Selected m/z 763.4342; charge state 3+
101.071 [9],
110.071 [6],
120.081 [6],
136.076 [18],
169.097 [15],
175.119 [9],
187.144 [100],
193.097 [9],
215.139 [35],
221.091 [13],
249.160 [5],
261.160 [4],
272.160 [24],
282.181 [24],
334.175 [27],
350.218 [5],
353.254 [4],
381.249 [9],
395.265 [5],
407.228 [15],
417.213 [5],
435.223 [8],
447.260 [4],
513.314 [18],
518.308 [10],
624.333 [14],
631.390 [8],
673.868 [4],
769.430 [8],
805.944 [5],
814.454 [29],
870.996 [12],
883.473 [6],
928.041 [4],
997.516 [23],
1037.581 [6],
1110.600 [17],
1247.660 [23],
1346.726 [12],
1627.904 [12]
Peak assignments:
- 175.119: y1+
- 513.314: y4+
- 769.430: y6+
- 883.473: y7+
- 997.516: y8+
- 1110.600: y9+
- 1247.660: y10+
- 624.333: y10++
- 1346.726: y11+
- 673.868: y11++
- 1627.904: y14+
- 814.454: y14++
- 870.996: y15++
- 1037.581: y18++
- 215.139: b2+
- 272.160: b3+
- 435.223: b4+
- 805.944: y14-NH3++
- 417.213: b4-H2O+
- 187.144: a2+
- 407.228: a4+
- 169.097: internal PA
- 193.097: internal GY-CO
- 221.091: internal GY
- 282.181: internal LPA
- 334.175: internal LGY
- 350.218: internal IVH
- 381.249: internal PAIV
- 395.265: internal ILPA
- 447.260: internal LGYI
- 518.308: internal PAIVH
- 631.390: internal PAIVHI
- 101.071: imm Q
- 110.071: imm H
- 136.076: imm Y
Best candidate: TLGYILPAIVHINNQQPLQR
Probability correct: 0.99
Mods: none; Formula: C104H170N30O28; Theoretical neutral mass: 2287.2801 Da; Cleavages seen: 13 of 19; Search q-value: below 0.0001

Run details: Derived from Drosophila melanogaster. The proteins were cleaved with trypsin. The spectra come from Q Exactive, and fragmentation was by HCD.